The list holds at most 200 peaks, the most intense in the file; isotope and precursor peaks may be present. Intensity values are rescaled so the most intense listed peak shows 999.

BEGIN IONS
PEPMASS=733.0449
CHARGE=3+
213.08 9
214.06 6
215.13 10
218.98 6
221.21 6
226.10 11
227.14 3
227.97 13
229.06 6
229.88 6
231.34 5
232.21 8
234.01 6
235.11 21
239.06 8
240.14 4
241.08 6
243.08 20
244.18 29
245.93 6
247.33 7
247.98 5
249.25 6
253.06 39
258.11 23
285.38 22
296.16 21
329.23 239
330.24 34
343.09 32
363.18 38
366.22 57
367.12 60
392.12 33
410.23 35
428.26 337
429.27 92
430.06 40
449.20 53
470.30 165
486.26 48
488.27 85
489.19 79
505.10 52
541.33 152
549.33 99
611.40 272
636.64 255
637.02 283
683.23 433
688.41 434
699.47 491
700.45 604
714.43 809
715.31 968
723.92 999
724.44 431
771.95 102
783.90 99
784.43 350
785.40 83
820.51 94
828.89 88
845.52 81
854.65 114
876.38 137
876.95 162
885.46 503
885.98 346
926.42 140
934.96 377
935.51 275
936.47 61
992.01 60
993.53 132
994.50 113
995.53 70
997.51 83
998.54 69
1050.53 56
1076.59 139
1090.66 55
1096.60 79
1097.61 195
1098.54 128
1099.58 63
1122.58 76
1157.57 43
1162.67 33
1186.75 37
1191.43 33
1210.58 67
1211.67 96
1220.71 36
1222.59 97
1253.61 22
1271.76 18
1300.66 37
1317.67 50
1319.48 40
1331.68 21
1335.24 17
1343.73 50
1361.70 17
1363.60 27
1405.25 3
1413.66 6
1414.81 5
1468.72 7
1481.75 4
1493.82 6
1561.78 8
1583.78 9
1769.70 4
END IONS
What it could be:
#1 VSNEQAAQQKDTIENIVPGR: 0.99
Calculated mass: 2196.1135 Da
Error: -0.3 ppm
Cleavages seen: 6 of 19
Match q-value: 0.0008
From protein: rRNA biogenesis protein RRP5 (RRP5, Q05022)
Precursor neutral mass: 2196.113 Da
Order taken from the database: V1-T12, P18-R20
Marked peaks: 329.23: y3, 410.23: y4-H2O, 428.26: y4, 429.27: y4 iso1, 449.20: y8++, 541.33: y5, 683.23: b7-NH3, 700.45: b7 or y19+++, 771.95: b14++, 784.43: y7, 785.40: y7 iso1, 828.89: b15++, 885.46: b16++, 926.42: b17-NH3++ or b17-H2O++, 934.96: b17++, 997.51: y18-NH3++ or y18-H2O++, 1096.60: y10-NH3, 1300.66: b12, 1413.66: b13, 1414.81: b13 iso1

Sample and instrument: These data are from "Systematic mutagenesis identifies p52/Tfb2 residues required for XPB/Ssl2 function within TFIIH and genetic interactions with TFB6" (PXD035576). The sample was sourced from Saccharomyces cerevisiae. Recorded for this sample: material: Rad3-protein A immunoprecipitate (TFIIH) from whole-cell extract; medium: CSM minus leucine; extract: IgG pull-down, TEV elution, trypsin digest. The enzyme used for digestion was trypsin. The data come from Orbitrap Eclipse. MS2 resolution: low (0.5 m/z tolerance).